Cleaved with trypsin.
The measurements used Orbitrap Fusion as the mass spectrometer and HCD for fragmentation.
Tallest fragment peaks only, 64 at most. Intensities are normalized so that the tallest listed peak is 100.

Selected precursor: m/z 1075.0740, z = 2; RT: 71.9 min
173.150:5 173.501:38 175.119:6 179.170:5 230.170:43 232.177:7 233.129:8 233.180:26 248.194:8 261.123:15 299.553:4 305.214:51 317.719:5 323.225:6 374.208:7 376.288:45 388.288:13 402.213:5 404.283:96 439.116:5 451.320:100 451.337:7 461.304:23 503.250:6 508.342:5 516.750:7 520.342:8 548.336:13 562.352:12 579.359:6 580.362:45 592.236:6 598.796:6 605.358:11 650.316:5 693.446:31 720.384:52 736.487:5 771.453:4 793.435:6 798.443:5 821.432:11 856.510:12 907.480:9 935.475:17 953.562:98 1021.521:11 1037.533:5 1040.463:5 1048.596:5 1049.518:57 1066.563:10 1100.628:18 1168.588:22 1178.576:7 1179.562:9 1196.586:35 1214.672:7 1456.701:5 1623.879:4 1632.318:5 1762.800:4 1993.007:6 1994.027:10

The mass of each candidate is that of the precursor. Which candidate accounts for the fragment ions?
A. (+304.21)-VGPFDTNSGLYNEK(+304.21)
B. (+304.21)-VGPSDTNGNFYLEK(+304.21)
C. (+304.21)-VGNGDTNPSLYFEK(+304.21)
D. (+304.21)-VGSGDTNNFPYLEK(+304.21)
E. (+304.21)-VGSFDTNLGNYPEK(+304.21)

D ((+304.21)-VGSGDTNNFPYLEK(+304.21)). Per candidate, the matched b and y ions number 4 for A, 7 for B, 4 for C, 17 for D and 5 for E.

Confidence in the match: 0.99
Fragment annotation:
int(PY-CO): 233.129
int(PY): 261.123
whole tag: 305.214
int(PYL): 374.208
a1: 376.288
b1: 404.283
y1: 451.320
b2: 461.304
int(PYLE): 503.250
a3: 520.342
b3: 548.336
y2-H2O: 562.352
y2: 580.362
b4: 605.358
y3: 693.446
b5: 720.384
a6: 793.435
b6: 821.432
y4: 856.510
a7: 907.480
b7: 935.475
y5: 953.562
a8: 1021.521
b8: 1049.518
p-NH3^2: 1066.563
y6: 1100.628
a9: 1168.588
b9-H2O: 1178.576
b9-NH3: 1179.562
b9: 1196.586
y7: 1214.672
b11: 1456.701